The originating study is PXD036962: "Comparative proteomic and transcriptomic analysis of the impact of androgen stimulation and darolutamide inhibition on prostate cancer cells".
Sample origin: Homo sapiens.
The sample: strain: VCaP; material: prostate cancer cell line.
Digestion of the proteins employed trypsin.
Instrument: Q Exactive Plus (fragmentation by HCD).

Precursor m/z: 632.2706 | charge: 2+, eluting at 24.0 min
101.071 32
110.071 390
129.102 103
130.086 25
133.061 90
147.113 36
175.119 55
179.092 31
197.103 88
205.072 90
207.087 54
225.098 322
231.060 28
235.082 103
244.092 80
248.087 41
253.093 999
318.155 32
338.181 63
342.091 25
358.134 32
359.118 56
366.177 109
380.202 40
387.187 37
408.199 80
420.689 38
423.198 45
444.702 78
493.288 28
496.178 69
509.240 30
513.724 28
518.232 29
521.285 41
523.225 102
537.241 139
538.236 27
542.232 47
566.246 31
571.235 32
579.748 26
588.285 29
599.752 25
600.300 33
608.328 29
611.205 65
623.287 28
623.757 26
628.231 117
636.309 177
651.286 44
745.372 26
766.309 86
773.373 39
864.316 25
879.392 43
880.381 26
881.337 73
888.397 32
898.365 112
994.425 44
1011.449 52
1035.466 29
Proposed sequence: [Formyl]-SHLGNVHDQDN - 0.85
PTMs: formylation on the N-terminus; Chemical formula: C50H74N18O21; Error: -0.7 ppm; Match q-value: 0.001; Protein: PEST proteolytic signal-containing nuclear protein (PCNP, Q8WW12)
Assigned peaks: 101.071 (imm Q); 110.071 (imm H); 133.061 (y1); 225.098 (a2); 231.060 (y2-17); 235.082 (b2-18); 244.092 (int DQ); 248.087 (y2); 253.093 (b2); 338.181 (a3); 358.134 (y3-18); 359.118 (y3-17); 366.177 (b3); 387.187 (b7^2); 408.199 (int GNVH); 423.198 (b4); 444.702 (b8^2); 496.178 (int HDQD); 537.241 (b5); 566.246 (b10^2); 611.205 (y5-17); 623.757 (p-17^2); 628.231 (y5); 636.309 (b6); 745.372 (a7); 773.373 (b7); 881.337 (y8-17); 888.397 (b8); 898.365 (y8); 994.425 (y9-17); 1011.449 (y9)